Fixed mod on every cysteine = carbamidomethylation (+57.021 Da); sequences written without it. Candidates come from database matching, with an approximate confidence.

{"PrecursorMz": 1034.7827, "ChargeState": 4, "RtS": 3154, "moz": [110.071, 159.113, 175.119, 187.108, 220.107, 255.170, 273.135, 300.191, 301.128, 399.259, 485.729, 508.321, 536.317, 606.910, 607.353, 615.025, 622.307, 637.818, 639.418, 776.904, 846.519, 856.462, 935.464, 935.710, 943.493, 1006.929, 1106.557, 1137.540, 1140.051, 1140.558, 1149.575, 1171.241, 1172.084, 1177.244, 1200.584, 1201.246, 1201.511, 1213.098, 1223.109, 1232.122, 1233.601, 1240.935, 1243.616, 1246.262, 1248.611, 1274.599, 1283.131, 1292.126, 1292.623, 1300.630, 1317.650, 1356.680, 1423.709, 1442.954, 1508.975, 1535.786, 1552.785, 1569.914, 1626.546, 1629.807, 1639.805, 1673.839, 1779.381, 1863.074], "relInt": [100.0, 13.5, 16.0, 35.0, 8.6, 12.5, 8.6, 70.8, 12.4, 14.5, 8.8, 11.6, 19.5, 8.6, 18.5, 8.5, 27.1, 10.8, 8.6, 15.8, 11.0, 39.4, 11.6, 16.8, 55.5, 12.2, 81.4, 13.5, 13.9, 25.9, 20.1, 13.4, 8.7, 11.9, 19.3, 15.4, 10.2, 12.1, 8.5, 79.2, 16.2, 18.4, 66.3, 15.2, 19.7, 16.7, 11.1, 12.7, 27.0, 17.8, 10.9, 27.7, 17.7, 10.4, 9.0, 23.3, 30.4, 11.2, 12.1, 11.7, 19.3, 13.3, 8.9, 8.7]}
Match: SVLVHAGSQGQSSALLHPSPTNQQASPVIHYSPTNQQLR at M+1 (confidence 0.80)
Observed mass: 4135.102 Da (M+1 peak)
Fragment annotation:
110.071  H immonium
159.113  a2+
175.119  y1+
187.108  b2+
273.135  HY-CO internal
300.191  b3+
301.128  HY internal
399.259  b4+
508.321  a5+
536.317  b5+
607.353  b6+
622.307  y10++
776.904  y13++
856.462  y7+
943.493  y8+
1106.557  y9+
1140.558  b23-NH3++
1200.584  y34+++
1213.098  b24++
1223.109  y22-H2O++
1232.122  y22++
1243.616  y10+
1248.611  b25++
1283.131  b26-H2O++
1292.126  b26++
1292.623  b14-NH3+
1300.630  y23++
1356.680  y11+
1535.786  y13-NH3+

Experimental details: Organism(s): Homo sapiens. Protein cleavage by trypsin. Acquired with HCD fragmentation.